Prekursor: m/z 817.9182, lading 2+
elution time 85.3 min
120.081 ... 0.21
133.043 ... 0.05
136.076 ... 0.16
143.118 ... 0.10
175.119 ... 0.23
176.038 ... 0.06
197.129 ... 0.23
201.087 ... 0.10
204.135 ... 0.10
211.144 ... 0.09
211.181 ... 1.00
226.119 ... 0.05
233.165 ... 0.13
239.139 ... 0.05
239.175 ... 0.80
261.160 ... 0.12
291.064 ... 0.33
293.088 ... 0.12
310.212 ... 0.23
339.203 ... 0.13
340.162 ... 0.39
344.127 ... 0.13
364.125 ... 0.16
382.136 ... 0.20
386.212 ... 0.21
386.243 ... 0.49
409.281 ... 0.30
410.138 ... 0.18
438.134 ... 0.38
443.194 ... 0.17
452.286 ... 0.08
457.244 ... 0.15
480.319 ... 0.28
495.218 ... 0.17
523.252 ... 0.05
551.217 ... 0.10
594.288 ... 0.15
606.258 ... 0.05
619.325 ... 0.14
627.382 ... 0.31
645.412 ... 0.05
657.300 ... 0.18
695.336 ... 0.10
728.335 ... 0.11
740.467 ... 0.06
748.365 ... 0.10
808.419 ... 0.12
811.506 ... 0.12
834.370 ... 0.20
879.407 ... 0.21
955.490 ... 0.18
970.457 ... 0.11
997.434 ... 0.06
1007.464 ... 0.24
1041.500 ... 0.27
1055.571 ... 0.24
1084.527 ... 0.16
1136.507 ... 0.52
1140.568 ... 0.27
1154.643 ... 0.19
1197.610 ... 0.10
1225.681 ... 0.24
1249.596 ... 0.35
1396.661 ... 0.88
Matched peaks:
175.119  y1
619.325  y5
748.365  y6
879.407  y7
1007.464  y8
1136.507  y9
1249.596  y10
1396.661  y11
239.175  b2
386.243  b3
211.181  a2
120.081  immonium F
Assignment: [Delta:H(2)C(2)]-VIFIEQMEALMER, medium, 80%

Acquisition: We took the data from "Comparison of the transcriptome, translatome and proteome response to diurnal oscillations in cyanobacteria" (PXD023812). Sample species: Synechocystis sp. PCC 6803 substr. GT-I. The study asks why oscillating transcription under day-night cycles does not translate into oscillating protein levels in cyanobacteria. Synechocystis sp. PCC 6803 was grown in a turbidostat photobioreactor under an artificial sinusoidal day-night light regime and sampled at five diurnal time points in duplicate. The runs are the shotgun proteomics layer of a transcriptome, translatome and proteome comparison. Sample details: strain: PCC 6803 substrain GT-I; material: cells; medium: BG-11; setting: turbidostat photobioreactor, artificial day-night light regime, 7% CO2. The sample was digested using trypsin. Acquisition details: instrument Q Exactive HF, fragmentation HCD.